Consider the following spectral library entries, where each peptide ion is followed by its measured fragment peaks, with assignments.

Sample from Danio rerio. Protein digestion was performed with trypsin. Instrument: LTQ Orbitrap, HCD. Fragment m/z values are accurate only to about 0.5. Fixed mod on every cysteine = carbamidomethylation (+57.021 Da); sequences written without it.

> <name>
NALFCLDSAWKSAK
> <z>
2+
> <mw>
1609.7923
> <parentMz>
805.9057
  (129.03; 646) y1-H2O
  (147.04; 412) y1
  (157.99; 987) a2
  (159.03; 607) immonium W
  (186.02; 999) b2
  (187.14; 377)
  (204.38; 284)
  (274.01; 324)
  (280.99; 310) b3-H2O
  (282.09; 503) b3-NH3
  (283.81; 288)
  (299.03; 994) b3
  (308.02; 264)
  (325.88; 227)
  (334.03; 205)
  (387.22; 368)
  (388.88; 232)
  (390.38; 259)
  (415.32; 356)
  (431.11; 234)
  (433.19; 571) y4
  (458.13; 353)
  (466.22; 190)
  (473.17; 189)
  (501.05; 327)
  (528.83; 263)
  (531.15; 223)
  (561.24; 214)
  (565.90; 166)
  (592.74; 170)
  (607.34; 203)
  (619.14; 258) y5
  (623.47; 278)
  (664.85; 149)
  (683.40; 164)
  (690.58; 176)
  (726.80; 251)
  (732.68; 243)
  (752.76; 232)
  (755.26; 285)
  (777.77; 172)
  (778.69; 287)
  (823.93; 200)
  (875.43; 190)
  (892.29; 367) y8
  (904.41; 242) b8-NH3
  (981.49; 144)
  (1005.45; 266) y9
  (1006.62; 248)
  (1018.52; 216)
  (1020.71; 218)
  (1057.74; 236)
  (1075.64; 187)
  (1165.63; 228) y10
  (1166.46; 266)
  (1208.80; 176)
  (1244.51; 166)
  (1272.53; 190)
  (1279.85; 155)
  (1288.53; 170) b11-H2O
  (1312.57; 491) y11
  (1313.56; 180) y11 isotope
  (1314.52; 142)
  (1426.93; 216)
Posterior probability: 99%